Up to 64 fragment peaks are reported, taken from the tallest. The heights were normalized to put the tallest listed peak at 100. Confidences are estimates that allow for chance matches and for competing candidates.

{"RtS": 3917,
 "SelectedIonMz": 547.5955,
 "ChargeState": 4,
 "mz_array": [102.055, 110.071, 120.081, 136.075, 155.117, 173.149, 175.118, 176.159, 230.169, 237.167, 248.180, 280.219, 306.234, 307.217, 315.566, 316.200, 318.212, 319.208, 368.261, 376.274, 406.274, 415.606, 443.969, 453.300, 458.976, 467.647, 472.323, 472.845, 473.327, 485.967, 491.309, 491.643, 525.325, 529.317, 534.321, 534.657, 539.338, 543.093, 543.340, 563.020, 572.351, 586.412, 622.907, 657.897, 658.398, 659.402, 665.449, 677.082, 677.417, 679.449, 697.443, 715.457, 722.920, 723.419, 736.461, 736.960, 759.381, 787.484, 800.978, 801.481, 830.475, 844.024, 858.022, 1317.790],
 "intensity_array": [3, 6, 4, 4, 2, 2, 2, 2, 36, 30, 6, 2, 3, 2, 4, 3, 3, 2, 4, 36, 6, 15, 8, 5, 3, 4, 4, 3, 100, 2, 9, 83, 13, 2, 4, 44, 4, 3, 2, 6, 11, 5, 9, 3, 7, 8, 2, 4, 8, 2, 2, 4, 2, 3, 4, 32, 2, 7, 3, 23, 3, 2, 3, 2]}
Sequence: (tmt)-K(tmt)K(tmt)WNLDELPK(tmt)
ID confidence: 99%
Lower-ranked matches: none
Chemical formula: C91[13C]16H175N19[15N]4O24 | Calculated mass: 2186.3599 Da | Error: -3.2 ppm | Bonds covered: 8 of 9 | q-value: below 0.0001 | Neutral mass: 2186.353 Da | Order not fixed by the main ion series: W3-N4
Ion assignments:
- Imm-E, 102.055
- tag ion, 230.169
- y2++, 237.167
- b2+++, 315.566
- y1, 376.274
- b4+++, 415.606
- b5+++, 453.300
- b2++, 472.845
- y2, 473.327
- b6+++, 491.643
- y9+++, 534.321
- b7+++, 534.657
- precursor-H2O++++, 543.093
- precursor-NH3++++, 543.340
- b8+++, 572.351
- y3, 586.412
- b4++, 622.907
- b5++, 679.449
- y4-H2O, 697.443
- y4, 715.457
- b6++, 736.960
- y9++, 800.978
- b7++, 801.481
- y5, 830.475
- b8++, 858.022

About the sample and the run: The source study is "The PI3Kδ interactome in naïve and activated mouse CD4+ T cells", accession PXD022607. The sample was taken from Mus musculus. Sample details: material: CD4+ T cell blasts; extract: streptavidin affinity purification; mixed: p110δ-AviTag vs control pull-down, unstimulated vs TCR-stimulated. Enzyme: trypsin. How were the spectra acquired? On Q Exactive Plus, using HCD.